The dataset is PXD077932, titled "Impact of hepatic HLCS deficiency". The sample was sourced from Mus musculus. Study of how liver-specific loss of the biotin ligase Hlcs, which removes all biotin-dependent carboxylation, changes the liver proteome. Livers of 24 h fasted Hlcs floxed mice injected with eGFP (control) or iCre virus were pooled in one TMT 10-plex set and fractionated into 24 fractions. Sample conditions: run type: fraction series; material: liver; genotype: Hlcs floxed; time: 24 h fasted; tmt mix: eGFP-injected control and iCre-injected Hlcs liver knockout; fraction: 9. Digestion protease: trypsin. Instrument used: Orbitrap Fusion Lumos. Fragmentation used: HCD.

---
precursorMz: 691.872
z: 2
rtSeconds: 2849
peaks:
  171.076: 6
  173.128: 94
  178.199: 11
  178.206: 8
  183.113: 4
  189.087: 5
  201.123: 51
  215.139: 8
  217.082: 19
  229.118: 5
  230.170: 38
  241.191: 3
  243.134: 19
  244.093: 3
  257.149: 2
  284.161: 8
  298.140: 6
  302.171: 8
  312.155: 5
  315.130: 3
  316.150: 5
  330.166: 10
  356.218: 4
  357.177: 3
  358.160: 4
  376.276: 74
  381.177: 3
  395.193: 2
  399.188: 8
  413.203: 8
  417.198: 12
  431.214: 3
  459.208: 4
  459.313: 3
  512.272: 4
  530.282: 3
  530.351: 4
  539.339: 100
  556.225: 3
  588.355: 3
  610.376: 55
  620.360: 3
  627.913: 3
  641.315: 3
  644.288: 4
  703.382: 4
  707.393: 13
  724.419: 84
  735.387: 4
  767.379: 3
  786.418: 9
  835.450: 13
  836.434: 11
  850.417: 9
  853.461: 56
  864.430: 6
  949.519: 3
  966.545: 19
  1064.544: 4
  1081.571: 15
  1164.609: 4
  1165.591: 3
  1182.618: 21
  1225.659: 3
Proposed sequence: TVTDLENAYK[TMT6plex] 0.99
Modified residues: a TMT 6/10/11-plex tag on K10 | Calculated mass: 1381.7292 Da | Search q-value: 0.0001 | Observed mass: 1381.729 Da | Residues whose order the peaks leave open: T1-V2
Assignments: y1 at 376.276, y2 at 539.339, y3 at 610.376, y4 at 724.419, y5 at 853.461, y6 at 966.545, y7 at 1081.571, y8 at 1182.618, b2 at 201.123, b3 at 302.171, b4 at 417.198, b5 at 530.282, y4-NH3 at 707.393, y5-H2O at 835.450, y5-NH3 at 836.434, y6-NH3 at 949.519, y7-NH3 at 1064.544, y8-H2O at 1164.609, y8-NH3 at 1165.591, b2-H2O at 183.113, b3-H2O at 284.161, b4-H2O at 399.188, b5-H2O at 512.272, b6-H2O at 641.315, a2 at 173.128, int. TD-CO at 189.087, int. LE-CO at 215.139, int. TD at 217.082, int. DL at 229.118, int. LE at 243.134, int. EN at 244.093, int. VTD-H2O at 298.140, int. TDL-H2O at 312.155, int. ENA at 315.130, int. VTD at 316.150, int. TDL at 330.166, int. LEN at 357.177, int. DLE at 358.160, int. TDLE at 459.208, cleaved tag at 230.170